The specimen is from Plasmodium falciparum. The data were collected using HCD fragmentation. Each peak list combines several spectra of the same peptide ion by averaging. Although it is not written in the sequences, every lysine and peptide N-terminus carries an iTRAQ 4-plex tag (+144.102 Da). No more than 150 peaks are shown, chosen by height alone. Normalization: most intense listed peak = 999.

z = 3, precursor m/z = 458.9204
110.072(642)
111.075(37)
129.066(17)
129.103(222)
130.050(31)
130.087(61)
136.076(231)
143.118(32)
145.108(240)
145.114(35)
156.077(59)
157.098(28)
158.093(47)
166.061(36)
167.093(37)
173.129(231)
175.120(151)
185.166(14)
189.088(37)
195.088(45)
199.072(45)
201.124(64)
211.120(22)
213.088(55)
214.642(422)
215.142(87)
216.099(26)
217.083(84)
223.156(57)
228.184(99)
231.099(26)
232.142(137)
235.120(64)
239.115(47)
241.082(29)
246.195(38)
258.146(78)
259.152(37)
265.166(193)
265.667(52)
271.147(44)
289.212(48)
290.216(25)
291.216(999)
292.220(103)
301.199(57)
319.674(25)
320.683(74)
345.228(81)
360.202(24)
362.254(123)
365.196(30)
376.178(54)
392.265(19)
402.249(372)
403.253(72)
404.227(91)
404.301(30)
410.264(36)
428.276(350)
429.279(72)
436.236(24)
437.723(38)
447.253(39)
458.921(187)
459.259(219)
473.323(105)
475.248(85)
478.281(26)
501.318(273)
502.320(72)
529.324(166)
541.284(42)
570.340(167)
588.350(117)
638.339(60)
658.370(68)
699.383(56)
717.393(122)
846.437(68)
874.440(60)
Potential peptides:
1. SIGVSEETHK 99%
Modified residues: only the fixed ones
Formula: C53[13C]6H99N15[15N]2O20
Theoretical neutral mass: 1373.7394 Da
Explained intensity: 73%
Backbone bonds with an ion: 9 of 9
Order not fixed by the main ion series: none
Annotated peaks: y1 = 291.216, immonium H = 110.072, y2²⁺ = 214.642, b3 = 402.249, y2 = 428.276, b4 = 501.318, whole tag = 145.108, internal-GV-CO = 129.103, prec³⁺+i = 459.259, y3²⁺ = 265.166, prec³⁺ = 458.921, b5-H2O = 570.340, y3 = 529.324, b1 = 232.142, b6 = 717.393, b5 = 588.350, a4 = 473.323, y1+i = 292.220, y2²⁺+i = 215.142, internal-SE = 217.083, b2 = 345.228, y4-H2O²⁺ = 320.683, y2+i = 429.279, b4+i = 502.320, b3+i = 403.253, b7 = 846.437, y4 = 658.370, y6 = 874.440, b6-H2O = 699.383, internal-ET-H2O = 213.088, y3²⁺+i = 265.667, internal-TH = 239.115, internal-SE-H2O = 199.072, y6²⁺ = 437.723, internal-SE-CO = 189.088, immonium H+i = 111.075, y2-H2O = 410.264, internal-GV = 157.098, internal-ET = 231.099, internal-TH-CO = 211.120